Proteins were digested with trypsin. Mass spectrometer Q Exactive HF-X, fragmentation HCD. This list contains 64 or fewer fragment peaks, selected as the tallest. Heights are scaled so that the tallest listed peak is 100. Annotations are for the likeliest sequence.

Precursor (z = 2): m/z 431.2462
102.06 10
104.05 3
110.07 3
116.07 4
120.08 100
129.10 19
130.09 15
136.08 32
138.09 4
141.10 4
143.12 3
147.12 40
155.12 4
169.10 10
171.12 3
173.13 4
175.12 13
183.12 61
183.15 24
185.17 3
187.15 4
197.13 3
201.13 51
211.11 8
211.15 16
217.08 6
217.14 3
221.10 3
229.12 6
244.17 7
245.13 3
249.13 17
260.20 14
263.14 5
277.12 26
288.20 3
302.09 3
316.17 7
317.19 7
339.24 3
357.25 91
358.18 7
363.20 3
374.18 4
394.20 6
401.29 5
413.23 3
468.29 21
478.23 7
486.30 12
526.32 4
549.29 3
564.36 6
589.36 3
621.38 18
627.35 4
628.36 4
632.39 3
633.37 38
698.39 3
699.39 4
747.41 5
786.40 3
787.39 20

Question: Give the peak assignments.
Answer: a1+ = 102.06, imm F = 120.08, y1-H2O+ = 129.10, y1-NH3+ = 130.09, y1+ = 147.12, int PI-CO = 183.15, a2+ = 201.13, b2-H2O+ = 211.11, int PI = 211.15, b2+ = 229.12, int FE-CO = 249.13, y2+ = 260.20, int FE = 277.12, y5++ = 317.19, y3-H2O+ = 339.24, y3+ = 357.25, b3-H2O+ = 358.18, int FEP = 374.18, y4-H2O+ = 468.29, y4+ = 486.30, y5+ = 633.37

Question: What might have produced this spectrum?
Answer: EVFEPIK [0.99]